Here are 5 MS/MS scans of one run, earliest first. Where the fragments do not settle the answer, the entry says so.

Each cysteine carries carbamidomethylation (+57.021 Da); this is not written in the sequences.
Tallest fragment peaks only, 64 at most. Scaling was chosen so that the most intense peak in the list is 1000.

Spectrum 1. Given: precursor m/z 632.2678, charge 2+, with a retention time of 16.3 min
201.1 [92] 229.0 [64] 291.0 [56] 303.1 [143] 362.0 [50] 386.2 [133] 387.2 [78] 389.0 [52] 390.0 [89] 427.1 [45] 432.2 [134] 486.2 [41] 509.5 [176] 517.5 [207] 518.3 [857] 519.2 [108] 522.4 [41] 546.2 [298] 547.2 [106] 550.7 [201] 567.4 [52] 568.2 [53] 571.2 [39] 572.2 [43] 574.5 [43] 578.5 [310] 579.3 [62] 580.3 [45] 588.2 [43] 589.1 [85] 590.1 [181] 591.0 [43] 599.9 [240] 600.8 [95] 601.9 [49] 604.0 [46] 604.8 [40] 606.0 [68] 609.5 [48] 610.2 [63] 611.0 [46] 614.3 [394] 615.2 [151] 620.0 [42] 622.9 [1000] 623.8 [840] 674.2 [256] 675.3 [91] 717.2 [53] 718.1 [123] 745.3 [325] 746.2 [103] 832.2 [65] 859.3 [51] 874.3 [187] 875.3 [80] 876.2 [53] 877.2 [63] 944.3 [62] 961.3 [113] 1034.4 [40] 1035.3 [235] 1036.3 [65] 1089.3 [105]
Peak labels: none
Plausible peptides: no reliable match

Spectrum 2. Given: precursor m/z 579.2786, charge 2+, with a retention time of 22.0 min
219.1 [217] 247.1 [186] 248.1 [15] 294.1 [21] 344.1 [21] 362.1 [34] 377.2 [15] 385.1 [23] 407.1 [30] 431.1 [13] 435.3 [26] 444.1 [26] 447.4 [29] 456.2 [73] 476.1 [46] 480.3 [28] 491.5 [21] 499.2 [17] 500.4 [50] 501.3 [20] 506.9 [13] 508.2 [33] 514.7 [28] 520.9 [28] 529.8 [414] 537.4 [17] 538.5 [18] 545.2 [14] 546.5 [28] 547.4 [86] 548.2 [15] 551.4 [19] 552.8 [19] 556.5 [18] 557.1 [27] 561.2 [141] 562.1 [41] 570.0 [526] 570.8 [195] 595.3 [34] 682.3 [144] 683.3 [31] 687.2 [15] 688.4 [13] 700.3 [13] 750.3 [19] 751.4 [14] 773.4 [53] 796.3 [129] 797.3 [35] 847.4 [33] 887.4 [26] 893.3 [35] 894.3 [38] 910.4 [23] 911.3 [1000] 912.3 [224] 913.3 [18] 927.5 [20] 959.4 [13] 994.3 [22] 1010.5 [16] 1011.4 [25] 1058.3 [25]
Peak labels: y2 +M[Oxidation]K 294.1, y3 +L 407.1, y4 +T 508.2, y5 +S 595.3, y6 +S 682.3, y7 +N 796.3, y8 +N[Deamidated] 911.3, y8++ 456.2, y9 +F 1058.3, y9++ 529.8, b2 +VF 247.1, b3 +N[Deamidated] 362.1, b4 +N 476.1, b9 1011.4, y8-H2O 893.3, y8-NH3 894.3, b3-H2O 344.1, b8-NH3 847.4, b9-NH3 994.3, a2 219.1, p-H2O++ 570.0, y6 isotope 683.3, y7 isotope 797.3, y8 isotope 912.3
Plausible peptides:
1) VFN[Deamidated]NSSTLM[Oxidation]K (probable, 95%)
2) VFNN[Deamidated]SSTLM[Oxidation]K (outside chance, 5%)
PTMs: deamidation on N3 and oxidation on M9; Molecular formula: C49H80N12O18S; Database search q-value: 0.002

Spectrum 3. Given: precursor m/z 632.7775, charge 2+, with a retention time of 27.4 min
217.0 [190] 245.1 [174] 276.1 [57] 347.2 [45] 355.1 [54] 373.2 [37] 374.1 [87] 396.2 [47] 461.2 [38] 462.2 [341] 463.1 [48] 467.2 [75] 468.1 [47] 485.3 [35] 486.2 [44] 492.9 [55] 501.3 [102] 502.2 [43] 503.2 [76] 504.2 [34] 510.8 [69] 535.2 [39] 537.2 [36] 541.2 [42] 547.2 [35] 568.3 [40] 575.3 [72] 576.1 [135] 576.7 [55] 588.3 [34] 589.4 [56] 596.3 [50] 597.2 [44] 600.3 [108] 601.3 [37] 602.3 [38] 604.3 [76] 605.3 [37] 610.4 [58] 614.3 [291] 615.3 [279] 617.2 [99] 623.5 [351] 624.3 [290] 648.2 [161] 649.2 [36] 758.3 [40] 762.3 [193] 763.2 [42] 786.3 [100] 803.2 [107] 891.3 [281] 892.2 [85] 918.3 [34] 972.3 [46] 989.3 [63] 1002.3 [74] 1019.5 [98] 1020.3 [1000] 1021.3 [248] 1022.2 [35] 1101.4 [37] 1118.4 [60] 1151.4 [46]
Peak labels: y2 +EK 276.1, y3 +A 347.2, y4 +N[Deamidated] 462.2, y5 +W 648.2, y6 +N 762.3, y7 +E 891.3, y8 +E 1020.3, y8++ 510.8, y9 +M 1151.4, y9++ 576.1, b2 +LM 245.1, b3 +E 374.1, b4 +E 503.2, b5 +N 617.2, b6 +W 803.2, b7 +N[Deamidated] 918.3, b8 +A 989.3, b9 +E 1118.4, y8-H2O 1002.3, b4-H2O 485.3, b6-NH3 786.3, b8-NH3 972.3, b9-NH3 1101.4, a2 217.0, p-H2O++ 623.5, y4 isotope 463.1, b4 isotope 504.2, y5 isotope 649.2, y6 isotope 763.2, y7 isotope 892.2, y8 isotope 1021.3
Plausible peptides:
1) LMEENWN[Deamidated]AEK (secure, 99%)
PTMs: deamidation on N7; Molecular formula: C54H81N13O20S; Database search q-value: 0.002

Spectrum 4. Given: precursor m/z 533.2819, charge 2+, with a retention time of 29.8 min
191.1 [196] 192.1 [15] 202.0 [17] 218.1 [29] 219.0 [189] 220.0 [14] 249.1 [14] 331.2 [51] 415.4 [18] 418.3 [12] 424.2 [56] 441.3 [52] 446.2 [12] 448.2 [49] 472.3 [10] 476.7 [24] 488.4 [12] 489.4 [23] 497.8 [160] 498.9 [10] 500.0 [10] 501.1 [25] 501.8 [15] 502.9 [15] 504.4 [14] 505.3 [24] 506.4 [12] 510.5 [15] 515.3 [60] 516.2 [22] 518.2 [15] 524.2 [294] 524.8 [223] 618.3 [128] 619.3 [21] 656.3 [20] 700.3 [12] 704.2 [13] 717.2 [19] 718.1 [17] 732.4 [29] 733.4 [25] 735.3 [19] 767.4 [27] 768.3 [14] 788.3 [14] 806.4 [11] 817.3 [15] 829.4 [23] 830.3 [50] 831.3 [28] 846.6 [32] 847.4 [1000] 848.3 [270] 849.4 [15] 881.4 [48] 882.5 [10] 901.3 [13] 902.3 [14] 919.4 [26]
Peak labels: y2 +AK 218.1, y3 +L 331.2, y6 +SSI 618.3, y8 +NN[Deamidated] 847.4, y8++ 424.2, y9++ +F 497.8, b2 +AF 219.0, b4 +NN[Deamidated] 448.2, b9 919.4, y8-H2O 829.4, a2 191.1, p-H2O++ 524.2, y6 isotope 619.3
Plausible peptides:
1) AFNN[Deamidated]SSILAK (uncertain, 55%)
2) AFN[Deamidated]NSSILAK (uncertain, 45%)

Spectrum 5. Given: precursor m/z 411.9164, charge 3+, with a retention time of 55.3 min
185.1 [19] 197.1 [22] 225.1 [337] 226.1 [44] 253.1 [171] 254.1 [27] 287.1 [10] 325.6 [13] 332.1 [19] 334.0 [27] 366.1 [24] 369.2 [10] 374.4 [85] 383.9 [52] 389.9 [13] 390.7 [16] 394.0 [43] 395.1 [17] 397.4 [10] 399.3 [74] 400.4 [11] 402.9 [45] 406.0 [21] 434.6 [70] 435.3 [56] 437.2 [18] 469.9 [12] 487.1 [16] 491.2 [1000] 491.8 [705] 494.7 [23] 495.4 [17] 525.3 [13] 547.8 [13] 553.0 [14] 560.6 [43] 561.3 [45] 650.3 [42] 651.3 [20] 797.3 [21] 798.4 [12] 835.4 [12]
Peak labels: y5 650.3, y6 +F 797.3, y6++ 399.3, y7++ +A 434.6, y8++ +I 491.2, b2 +[Delta:H(2)C(2)]-II 253.1, b3 +I 366.1, a2 225.1, p-H2O+++ 406.0, y5 isotope 651.3, y6 isotope 798.4
Plausible peptides:
1) [Delta:H(2)C(2)]-IIIAFPRSYK (favoured, 75%)

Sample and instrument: Run on Orbitrap Fusion ETD, fragmented with CID. Fragment m/z values are accurate only to about 0.5. Origin: chemical peptide synthesis.